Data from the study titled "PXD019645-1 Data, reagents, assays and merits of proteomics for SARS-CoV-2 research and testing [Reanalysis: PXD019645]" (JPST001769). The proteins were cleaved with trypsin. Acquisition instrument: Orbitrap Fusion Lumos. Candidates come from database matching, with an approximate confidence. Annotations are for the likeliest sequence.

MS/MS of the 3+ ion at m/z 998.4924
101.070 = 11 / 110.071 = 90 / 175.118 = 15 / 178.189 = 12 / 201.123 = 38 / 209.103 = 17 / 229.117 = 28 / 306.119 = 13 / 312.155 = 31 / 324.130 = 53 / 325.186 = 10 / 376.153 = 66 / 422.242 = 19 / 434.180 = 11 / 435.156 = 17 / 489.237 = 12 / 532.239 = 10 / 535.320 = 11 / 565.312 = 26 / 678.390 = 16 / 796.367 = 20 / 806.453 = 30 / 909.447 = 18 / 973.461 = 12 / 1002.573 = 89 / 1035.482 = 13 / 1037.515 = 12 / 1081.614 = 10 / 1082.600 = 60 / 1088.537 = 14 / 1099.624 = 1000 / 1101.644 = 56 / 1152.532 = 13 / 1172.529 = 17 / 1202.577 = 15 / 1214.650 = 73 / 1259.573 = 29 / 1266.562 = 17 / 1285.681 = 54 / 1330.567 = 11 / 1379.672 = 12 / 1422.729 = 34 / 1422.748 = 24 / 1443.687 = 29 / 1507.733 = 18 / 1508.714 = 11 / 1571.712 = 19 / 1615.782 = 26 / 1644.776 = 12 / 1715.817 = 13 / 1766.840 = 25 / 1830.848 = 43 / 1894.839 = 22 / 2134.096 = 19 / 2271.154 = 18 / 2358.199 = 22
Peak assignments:
y1 +R: 175.12
y4 +LYN: 565.31
y5 +I: 678.39
y6 +Q: 806.45
y8 +PV: 1002.57
y9 +P: 1099.62
y10 +D: 1214.65
y11 +A: 1285.68
y12 +H: 1422.75
y18: 2134.10
y19 +H: 2271.15
y20 +S: 2358.20
b2 +DL: 229.12
b3 +M[Oxidation]: 376.15
b4 +L: 489.24
b8: 973.46
b11 +QDN: 1330.57
b13 +IQ: 1571.71
b16 +HAD: 1894.84
y9-NH3: 1082.60
b3-CH4SO: 312.16
b7-CH4SO: 796.37
b8-CH4SO: 909.45
b10-CH4SO: 1152.53
b14-CH4SO: 1644.78
b15-CH4SO: 1715.82
b16-CH4SO: 1830.85
a2: 201.12
int(HA): 209.10
int(HAD): 324.13
int(PVQ): 325.19
int(PPVQ): 422.24
int(PPVQI): 535.32
Imm-Q: 101.07
Imm-H: 110.07
Peptide call: DLM[Oxidation]LM[Oxidation]SHLQDNIQHADPPVQILYNR
Confidence: 99%
Mods: oxidation on M3 and oxidation on M5 | Theoretical neutral mass: 2992.4535 Da | Bonds covered: 17 of 24 | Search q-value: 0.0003 | Stretches of unproven order: D1-L2, Q9-N11, I12-Q13, P18-V19, L22-N24